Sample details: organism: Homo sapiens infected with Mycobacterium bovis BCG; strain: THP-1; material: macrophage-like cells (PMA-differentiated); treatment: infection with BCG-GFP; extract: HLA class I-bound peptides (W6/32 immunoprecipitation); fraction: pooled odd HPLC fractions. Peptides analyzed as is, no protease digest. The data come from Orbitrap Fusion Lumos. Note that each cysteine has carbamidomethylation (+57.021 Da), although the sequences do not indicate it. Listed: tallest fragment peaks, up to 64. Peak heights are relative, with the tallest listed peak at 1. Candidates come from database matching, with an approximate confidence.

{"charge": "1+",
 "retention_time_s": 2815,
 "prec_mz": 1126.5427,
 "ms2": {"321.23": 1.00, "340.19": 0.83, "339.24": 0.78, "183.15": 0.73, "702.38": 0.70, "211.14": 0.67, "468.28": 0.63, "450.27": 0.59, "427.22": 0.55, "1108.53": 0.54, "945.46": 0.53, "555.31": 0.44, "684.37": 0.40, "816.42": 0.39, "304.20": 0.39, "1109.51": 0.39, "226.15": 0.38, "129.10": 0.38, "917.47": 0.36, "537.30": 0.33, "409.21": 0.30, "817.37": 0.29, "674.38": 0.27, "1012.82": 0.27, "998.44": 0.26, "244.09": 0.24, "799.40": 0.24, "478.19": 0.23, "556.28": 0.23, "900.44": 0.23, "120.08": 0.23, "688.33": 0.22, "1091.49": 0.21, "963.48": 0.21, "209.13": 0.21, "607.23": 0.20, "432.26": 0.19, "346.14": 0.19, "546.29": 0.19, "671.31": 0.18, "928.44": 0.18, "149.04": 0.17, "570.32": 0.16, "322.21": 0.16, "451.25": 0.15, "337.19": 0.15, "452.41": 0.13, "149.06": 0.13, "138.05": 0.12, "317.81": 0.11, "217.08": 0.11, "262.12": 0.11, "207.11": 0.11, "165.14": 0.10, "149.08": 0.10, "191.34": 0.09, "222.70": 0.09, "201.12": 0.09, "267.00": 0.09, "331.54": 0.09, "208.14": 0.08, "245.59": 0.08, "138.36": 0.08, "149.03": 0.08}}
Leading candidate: KPIESFNEY (confidence 99%)
Molecular formula: C52H75N11O17; Theoretical neutral mass: 1125.5342 Da; Backbone bonds with an ion: 8 of 8; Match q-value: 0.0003; Order not fixed by the main ion series: none
Ions assigned: 120.08 = immonium F | 226.15 = b2 | 339.24 = b3 | 340.19 = int. PIE | 427.22 = int. PIES | 450.27 = b4-H2O | 451.25 = b4-NH3 | 468.28 = b4 | 478.19 = int. ESFN | 537.30 = b5-H2O | 555.31 = b5 | 674.38 = a6 | 684.37 = b6-H2O | 688.33 = int. PIESFN | 702.38 = b6 | 799.40 = b7-NH3 | 816.42 = b7 | 917.47 = a8 | 928.44 = b8-NH3 | 945.46 = b8 | 998.44 = y8 | 1108.53 = p-H2O | 1109.51 = p-NH3